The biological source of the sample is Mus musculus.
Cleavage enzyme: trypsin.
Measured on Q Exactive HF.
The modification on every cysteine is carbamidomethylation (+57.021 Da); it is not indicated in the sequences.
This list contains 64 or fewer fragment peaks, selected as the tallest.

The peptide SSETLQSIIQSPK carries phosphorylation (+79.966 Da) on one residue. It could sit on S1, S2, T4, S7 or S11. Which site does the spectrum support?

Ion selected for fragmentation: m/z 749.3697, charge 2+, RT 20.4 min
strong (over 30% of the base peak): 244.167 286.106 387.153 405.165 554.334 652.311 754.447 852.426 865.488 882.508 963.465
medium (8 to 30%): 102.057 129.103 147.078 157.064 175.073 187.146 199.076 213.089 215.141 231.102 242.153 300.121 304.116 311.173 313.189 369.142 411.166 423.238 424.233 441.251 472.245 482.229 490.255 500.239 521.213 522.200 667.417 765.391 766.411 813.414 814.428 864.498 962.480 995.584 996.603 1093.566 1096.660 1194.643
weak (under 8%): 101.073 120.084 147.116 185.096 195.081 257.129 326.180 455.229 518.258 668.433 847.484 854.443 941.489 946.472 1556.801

So it is S11: SSETLQSIIQS(ph)PK. Take y3 at 411.166, y5 at 652.311 and y6 at 765.391: this evidence fits S11 and not S7. The ions b4 at 405.165, y5 at 652.311 and y7 at 852.426 fit S11 and not T4. S11 fits b4 at 405.165, y5 at 652.311 and y7 at 852.426; the alternative, S2, fails to.

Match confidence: almost certain, 99%
Fragment matches: imm. Q at 101.073; y1-H2O at 129.103; a2 at 147.078; y1 at 147.116; b2-H2O at 157.064; b2 at 175.073; int. TL-CO at 187.146; int. TL at 215.141; int. LQ at 242.153; y2 at 244.167; b3-H2O at 286.106; b3 at 304.116; y3-H3PO4 at 313.189; b4-H2O at 387.153; b4 at 405.165; y3 at 411.166; y4-H3PO4 at 441.251; int. ETLQ at 472.245; y8-NH3++ at 482.229; b5-H2O at 500.239; y4-H2O at 521.213; y4-NH3 at 522.200; y5-H3PO4 at 554.334; y5 at 652.311; y6-H3PO4 at 667.417; y7-H3PO4 at 754.447; y6 at 765.391; y7 at 852.426; y8-H3PO4 at 882.508; b9-H2O at 941.489; y8-H2O at 962.480; y8-NH3 at 963.465; y9-H3PO4 at 995.584; y9 at 1093.566